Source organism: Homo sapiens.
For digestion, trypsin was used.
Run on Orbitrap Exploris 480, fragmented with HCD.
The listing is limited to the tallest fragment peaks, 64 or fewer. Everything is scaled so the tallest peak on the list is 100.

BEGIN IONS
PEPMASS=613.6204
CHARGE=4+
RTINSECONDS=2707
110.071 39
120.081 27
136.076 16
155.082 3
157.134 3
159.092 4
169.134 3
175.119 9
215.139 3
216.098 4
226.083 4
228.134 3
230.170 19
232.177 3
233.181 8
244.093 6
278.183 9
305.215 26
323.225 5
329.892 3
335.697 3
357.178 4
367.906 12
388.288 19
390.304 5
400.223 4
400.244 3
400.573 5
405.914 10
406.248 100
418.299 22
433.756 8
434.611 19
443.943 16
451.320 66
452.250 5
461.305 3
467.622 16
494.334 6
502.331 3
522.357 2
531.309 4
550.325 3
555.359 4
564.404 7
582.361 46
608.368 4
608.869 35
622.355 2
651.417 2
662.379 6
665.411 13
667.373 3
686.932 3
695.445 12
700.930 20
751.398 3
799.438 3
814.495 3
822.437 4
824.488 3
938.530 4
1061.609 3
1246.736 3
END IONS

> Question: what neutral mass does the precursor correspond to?
Take the m/z, subtract 1.00728, multiply what remains by 4, and you get 2450.452 Da.

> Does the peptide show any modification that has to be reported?
Yes: a TMTpro tag on the N-terminus, a TMTpro tag on K3 and a TMTpro tag on K13.

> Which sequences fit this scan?
(tmtpro)-LHK(tmtpro)NDIAINELMK(tmtpro) - 0.99

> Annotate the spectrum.
110.07 Imm-H | 216.10 int. NE-CO | 226.08 int. NE-H2O | 228.13 int. IN | 244.09 int. NE | 278.18 b(2)(2+) | 305.22 intact tag | 329.89 b(3)(3+) | 357.18 int. INE | 367.91 b(4)(3+) | 390.30 a(1) | 406.25 b(5)(3+) | 418.30 b(1) | 443.94 b(6)(3+) | 451.32 y(1) | 467.62 b(7)(3+) | 494.33 b(3)(2+) | 555.36 b(2) | 582.36 y(2) | 608.87 b(5)(2+) | 662.38 int. K(tmtpro)ND | 665.41 b(6)(2+) | 667.37 y(9)-NH3(2+) | 695.45 y(3) | 700.93 b(7)(2+) | 799.44 int. HK(tmtpro)ND | 814.50 b(9)(2+) | 824.49 y(4) | 938.53 y(5)

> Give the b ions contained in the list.
b1, b2, b3, b4, b5, b6, b7 and b9.

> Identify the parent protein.
26S proteasome non-ATPase regulatory subunit 7 (PSMD7, P51665), residues 101 to 113.

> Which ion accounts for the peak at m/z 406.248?
m/z 406.248 is identified as b(5)(3+), representing the first 5 residues (LHKND), charge 3+.

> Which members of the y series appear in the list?
y1, y2, y3, y4 and y5.